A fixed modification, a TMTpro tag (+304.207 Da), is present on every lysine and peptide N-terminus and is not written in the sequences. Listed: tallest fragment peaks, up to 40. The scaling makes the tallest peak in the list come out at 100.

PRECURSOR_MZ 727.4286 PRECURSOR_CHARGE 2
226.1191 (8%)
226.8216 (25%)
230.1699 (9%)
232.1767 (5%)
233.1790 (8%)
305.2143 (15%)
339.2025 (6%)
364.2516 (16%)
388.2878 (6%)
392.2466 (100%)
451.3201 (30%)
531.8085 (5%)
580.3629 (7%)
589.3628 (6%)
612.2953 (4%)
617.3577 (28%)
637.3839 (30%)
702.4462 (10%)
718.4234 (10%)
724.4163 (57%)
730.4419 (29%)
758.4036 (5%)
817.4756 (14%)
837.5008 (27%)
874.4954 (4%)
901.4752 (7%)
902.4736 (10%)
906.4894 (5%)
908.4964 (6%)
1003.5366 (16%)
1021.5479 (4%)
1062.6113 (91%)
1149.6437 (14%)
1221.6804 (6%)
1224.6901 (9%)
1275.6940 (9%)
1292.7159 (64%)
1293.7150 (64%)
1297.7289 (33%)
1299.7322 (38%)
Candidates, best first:
  SPQISGEK (secure, 99%)
Calculated mass: 1452.8433 Da; Protein's organism: Bdellovibrio bacteriovorus; Precursor neutral mass: 1452.843 Da
Assignments: 451.3201 -> y1; 580.3629 -> y2; 637.3839 -> y3; 724.4163 -> y4; 837.5008 -> y5; 1062.6113 -> y7; 531.8085 -> y7²⁺; 392.2466 -> b1; 617.3577 -> b3; 730.4419 -> b4; 817.4756 -> b5; 874.4954 -> b6; 1003.5366 -> b7; 364.2516 -> a1; 589.3628 -> a3; 702.4462 -> a4; 718.4234 -> precursor-H2O²⁺; 226.1191 -> PQ internal; 339.2025 -> PQI internal; 612.2953 -> PQISGE internal; 305.2143 -> cleaved tag

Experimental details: The material is from Bdellovibrio bacteriovorus HD100. Conditions of this sample: strain: HD100 and K-12 MG1655; material: cell pellet; genotype: wild type; medium: Ca/HEPES buffer. Enzyme used for proteolysis: trypsin. MS used: Orbitrap Fusion Lumos.